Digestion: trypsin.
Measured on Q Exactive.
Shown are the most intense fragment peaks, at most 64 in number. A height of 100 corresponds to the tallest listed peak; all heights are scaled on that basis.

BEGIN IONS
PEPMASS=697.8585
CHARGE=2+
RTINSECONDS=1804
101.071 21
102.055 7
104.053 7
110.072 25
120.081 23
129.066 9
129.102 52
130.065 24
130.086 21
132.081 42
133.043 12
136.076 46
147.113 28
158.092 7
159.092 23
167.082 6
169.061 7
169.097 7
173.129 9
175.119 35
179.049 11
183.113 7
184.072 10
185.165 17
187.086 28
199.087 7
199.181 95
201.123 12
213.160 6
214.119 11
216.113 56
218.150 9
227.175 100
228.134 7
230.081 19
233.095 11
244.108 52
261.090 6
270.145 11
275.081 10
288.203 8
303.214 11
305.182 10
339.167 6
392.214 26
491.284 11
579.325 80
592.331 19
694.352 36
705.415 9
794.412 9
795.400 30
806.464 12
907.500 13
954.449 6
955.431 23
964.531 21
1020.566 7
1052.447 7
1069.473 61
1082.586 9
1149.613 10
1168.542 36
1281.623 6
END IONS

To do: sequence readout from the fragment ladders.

The 2+ precursor at m/z 697.8585 corresponds to a neutral mass of 1393.702 Da.

y series (read from the C-terminus; start 19.018, water plus a proton):
y1 175.119: +156.101 = R
y2 288.203: +113.084 = L/I
y(n) 579.325: +291.122 = maybe Q + Y; order not shown
y(n) 694.352: +115.027 = tentatively D
y(n) 795.400: +101.048 = T
y(n) 955.431: +160.031 = C(+57.02)
y(n) 1069.473: +114.042 = N
y(n) 1168.542: +99.069 = V
y(n) 1281.623: +113.081 = L/I
Step from the last y ion to MH+: 113.09 = L/I

These singly charged ions give only part of the sequence: LLVNC(+57.02)T<gap 115.027><gap 291.122>LR. L is written for L/I.

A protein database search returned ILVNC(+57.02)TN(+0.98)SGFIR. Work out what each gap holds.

115.027: N(+0.98), 115.027 by calculation
291.122: SGF, 291.122 by calculation
Calculated mass 1393.702 Da; observed 1393.702 Da.

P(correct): 0.99
Fragment annotation:
175.12 y(1) +R
288.20 y(2) +I
579.33 y(5) +SGF
694.35 y(6) +N(+0.98)
795.40 y(7) +T
955.43 y(8) +C(+57.02)
1069.47 y(9) +N
1168.54 y(10) +V
1281.62 y(11) +L
227.18 b(2) +IL
158.09 y(1)-17
339.17 y(6)-17^2
1052.45 y(9)-17
199.18 a(2)
185.17 int. LV-28
213.16 int. LV
214.12 int. VN
275.08 int. NC(+57.02)
120.08 immonium F
133.04 immonium C(cam)